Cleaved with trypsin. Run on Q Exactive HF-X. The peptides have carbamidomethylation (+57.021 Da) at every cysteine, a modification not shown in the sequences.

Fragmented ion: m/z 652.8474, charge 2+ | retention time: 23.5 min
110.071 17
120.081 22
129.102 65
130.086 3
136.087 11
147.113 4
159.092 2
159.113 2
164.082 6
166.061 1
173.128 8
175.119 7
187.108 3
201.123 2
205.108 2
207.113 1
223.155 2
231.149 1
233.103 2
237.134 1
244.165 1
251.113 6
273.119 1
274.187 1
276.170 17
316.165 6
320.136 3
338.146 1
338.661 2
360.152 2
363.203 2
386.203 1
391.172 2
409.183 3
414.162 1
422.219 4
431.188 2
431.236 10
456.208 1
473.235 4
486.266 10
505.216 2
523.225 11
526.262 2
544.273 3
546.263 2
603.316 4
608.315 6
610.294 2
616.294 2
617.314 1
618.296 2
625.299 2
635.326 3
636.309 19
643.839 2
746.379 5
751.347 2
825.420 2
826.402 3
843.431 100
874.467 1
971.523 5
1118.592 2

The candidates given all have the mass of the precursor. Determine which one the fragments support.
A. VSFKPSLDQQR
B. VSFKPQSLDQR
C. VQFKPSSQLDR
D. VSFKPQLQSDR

Option A.

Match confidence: 90%
Ion assignments:
y7: 843.431
Imm-F: 120.081
int. FK: 276.170
y8(2+): 486.266
y3: 431.236
int. SL-CO: 173.128
y1: 175.119
b3-H2O: 316.165
y6: 746.379
y8: 971.523
y7(2+): 422.219
y10(2+): 603.316
b2: 187.108
y7-NH3: 826.402
y7-H2O: 825.420
int. SFK: 363.203
y9: 1118.592
a2: 159.113
int. SL: 201.123
y4: 546.263
b8: 874.467